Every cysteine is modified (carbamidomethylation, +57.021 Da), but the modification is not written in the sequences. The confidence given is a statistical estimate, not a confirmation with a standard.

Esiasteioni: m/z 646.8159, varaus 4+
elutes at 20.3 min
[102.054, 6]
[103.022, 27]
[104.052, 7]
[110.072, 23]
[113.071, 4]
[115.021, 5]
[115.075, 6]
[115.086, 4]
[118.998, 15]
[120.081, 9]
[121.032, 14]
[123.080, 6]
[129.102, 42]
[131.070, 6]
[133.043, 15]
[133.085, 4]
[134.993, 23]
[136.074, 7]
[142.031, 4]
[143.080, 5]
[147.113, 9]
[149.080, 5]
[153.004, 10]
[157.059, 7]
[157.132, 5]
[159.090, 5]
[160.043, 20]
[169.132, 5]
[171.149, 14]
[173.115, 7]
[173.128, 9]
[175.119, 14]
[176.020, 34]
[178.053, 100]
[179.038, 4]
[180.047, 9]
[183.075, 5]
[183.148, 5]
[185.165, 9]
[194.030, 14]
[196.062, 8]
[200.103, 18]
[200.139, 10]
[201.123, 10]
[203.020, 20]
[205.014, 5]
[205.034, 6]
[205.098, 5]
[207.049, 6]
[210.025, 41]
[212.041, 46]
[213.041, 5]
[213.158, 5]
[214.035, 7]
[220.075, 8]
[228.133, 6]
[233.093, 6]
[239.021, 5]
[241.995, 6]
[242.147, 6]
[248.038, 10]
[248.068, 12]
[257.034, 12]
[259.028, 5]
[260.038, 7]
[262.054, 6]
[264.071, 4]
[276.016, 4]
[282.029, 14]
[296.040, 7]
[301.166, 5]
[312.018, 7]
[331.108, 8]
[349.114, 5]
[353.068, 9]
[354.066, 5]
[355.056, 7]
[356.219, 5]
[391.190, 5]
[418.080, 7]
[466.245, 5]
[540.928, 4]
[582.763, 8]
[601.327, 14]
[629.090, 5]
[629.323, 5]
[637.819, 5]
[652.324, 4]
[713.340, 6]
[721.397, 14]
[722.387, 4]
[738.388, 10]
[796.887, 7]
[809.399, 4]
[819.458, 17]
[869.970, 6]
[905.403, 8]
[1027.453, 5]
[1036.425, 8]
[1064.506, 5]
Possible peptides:
#1 CSTVESLSKDSLLHSSDHPLSER 90%
Modifications: only the fixed ones; Molecular formula: C106H174N32O41S; Explained intensity: 13%; Backbone bonds with an ion: 8 of 22; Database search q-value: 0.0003; Protein: S phase cyclin A-associated protein in the ER (Scaper, F8VQ70); Taxon: Mus musculus; Residues the ladder does not order: C1-S2, V4-K9, D10-L13, H14-D17, P19-L20, S21-E22
Ion assignments: 102.054 imm(E), 110.072 imm(H), 133.043 a1+, 175.119 y1+, 220.075 a2+, 248.068 b2+, 301.166 y5++, 331.108 b3-H2O+, 349.114 b3+, 391.190 y3+, 582.763 y10++, 601.327 y5+, 738.388 y6+, 796.887 y14++

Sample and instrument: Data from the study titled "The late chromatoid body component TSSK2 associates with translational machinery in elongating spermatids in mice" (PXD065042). The sample derives from Mus musculus. Recorded for this sample: strain: C57BL/6; material: testis lysate; treatment: anti-TSSK2 immunoprecipitation; extract: co-immunoprecipitation on Protein G beads. Protein digestion was performed with trypsin. Instrument and fragmentation method: Q Exactive HF, HCD.